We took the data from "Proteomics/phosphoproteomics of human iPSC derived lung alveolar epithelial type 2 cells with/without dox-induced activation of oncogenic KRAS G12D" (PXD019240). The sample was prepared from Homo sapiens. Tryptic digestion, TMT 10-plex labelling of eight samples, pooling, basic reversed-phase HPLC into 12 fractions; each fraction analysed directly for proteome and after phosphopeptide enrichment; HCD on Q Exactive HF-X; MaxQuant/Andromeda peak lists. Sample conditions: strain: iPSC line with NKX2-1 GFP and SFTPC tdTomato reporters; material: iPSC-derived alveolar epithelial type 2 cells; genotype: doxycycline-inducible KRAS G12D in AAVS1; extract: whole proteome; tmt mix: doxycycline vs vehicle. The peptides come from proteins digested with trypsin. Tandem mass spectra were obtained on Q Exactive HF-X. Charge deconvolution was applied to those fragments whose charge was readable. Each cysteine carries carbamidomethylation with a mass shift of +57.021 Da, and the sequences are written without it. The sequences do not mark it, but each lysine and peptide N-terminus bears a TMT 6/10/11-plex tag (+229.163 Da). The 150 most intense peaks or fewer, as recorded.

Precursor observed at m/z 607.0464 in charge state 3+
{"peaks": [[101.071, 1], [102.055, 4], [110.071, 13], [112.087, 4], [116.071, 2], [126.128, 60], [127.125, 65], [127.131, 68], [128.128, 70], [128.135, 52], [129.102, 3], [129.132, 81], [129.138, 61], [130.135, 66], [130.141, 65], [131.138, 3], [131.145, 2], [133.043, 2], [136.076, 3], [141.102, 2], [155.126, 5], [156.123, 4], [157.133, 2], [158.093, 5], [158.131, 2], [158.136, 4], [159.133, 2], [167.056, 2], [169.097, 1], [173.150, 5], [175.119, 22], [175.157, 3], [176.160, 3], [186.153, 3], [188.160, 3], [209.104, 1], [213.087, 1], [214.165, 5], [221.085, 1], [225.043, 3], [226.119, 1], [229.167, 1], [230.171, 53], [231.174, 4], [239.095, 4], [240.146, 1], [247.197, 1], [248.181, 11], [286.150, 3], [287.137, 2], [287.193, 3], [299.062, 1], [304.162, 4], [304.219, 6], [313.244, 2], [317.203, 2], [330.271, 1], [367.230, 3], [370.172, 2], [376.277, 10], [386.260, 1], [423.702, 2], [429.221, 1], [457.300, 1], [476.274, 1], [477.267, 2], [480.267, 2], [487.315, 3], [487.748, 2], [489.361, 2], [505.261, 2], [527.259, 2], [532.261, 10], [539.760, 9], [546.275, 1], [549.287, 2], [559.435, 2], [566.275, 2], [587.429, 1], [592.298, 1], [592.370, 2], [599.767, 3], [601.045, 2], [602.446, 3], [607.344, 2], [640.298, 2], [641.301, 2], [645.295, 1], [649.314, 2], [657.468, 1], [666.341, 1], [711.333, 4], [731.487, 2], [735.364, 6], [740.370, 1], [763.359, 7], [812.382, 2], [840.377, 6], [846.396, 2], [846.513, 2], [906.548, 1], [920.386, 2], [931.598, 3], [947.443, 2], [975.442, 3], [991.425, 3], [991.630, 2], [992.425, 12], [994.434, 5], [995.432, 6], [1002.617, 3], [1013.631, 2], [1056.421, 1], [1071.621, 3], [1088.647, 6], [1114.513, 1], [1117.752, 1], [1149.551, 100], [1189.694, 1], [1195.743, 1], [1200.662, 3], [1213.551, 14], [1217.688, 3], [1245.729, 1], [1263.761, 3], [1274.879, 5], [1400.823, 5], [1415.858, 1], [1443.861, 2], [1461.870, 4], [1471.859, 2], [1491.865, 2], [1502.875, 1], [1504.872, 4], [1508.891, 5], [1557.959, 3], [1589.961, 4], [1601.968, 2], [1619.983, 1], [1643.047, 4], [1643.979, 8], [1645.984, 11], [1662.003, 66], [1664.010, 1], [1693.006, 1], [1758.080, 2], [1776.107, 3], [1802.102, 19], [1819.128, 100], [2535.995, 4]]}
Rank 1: KTERDELLK
Confidence: 90%
Calculated monoisotopic mass: 1818.1183 Da
Error: -0.5 ppm
Bond coverage: 7 of 8
Protein match: Programmed cell death 6-interacting protein (PDCD6IP, Q8WUM4)
Residues: 699-707
Protein's organism: Homo sapiens
Order not fixed by the main ion series: T2-E3
Identified fragments:
- 1819.128: prec
- 129.132: tag reporter
- 128.128: tag reporter
- 127.131: tag reporter
- 130.135: tag reporter
- 127.125: tag reporter
- 130.141: tag reporter
- 129.138: tag reporter
- 126.128: tag reporter
- 230.171: intact tag
- 128.135: tag reporter
- 376.277: y1
- 1088.647: b5
- 112.087: Imm-R-NH3
- 102.055: Imm-E
- 231.174: intact tag isotope
- 602.446: y3
- 1200.662: b6-NH3
- 487.315: b4^2+
- 1002.617: y6
- 1071.621: b5-NH3
- 131.138: tag reporter
- 1217.688: b6
- 1443.861: b8
- 731.487: y4
- 489.361: y2
- 131.145: tag reporter
- 601.045: prec-H2O^3+
- 559.435: a1
- 846.513: y5
- 1415.858: a8
- 587.429: b1
- 1189.694: a6